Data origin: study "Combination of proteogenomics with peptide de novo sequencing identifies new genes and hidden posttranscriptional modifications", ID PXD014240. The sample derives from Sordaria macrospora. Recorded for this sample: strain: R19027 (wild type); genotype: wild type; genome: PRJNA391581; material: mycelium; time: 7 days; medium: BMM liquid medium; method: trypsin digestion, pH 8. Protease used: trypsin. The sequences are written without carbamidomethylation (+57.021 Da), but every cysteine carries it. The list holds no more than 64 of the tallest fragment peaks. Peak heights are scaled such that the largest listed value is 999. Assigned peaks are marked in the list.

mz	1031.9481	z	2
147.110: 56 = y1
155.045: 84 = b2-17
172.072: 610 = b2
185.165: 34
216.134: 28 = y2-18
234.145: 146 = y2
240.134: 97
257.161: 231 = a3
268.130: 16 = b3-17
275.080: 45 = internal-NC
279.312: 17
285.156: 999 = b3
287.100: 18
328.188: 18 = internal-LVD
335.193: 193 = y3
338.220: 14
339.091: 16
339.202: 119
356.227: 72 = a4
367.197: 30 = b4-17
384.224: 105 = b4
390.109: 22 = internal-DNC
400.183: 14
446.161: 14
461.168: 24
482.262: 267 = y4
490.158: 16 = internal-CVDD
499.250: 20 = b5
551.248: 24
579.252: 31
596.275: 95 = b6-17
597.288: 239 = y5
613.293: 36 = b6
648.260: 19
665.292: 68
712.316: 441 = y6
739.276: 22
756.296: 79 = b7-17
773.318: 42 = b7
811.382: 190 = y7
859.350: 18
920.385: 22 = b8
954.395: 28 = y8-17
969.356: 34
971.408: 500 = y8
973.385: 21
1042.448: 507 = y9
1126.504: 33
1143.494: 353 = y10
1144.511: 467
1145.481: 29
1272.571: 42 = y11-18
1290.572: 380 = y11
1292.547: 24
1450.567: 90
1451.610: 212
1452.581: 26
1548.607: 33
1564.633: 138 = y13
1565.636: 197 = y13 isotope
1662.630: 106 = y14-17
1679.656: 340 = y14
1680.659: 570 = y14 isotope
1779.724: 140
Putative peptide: GNLVDNCFTACVDDFTSK - firm, 99%
PTMs: only the fixed ones
Molecular formula: C86H131N23O32S2
Mass error: +2.2 ppm
Intensity explained: 81%
Bond coverage: 16 of 17
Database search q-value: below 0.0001
Protein's organism: Sordaria macrospora
Observed mass: 2061.882 Da
Order not fixed by the main ion series: G1-N2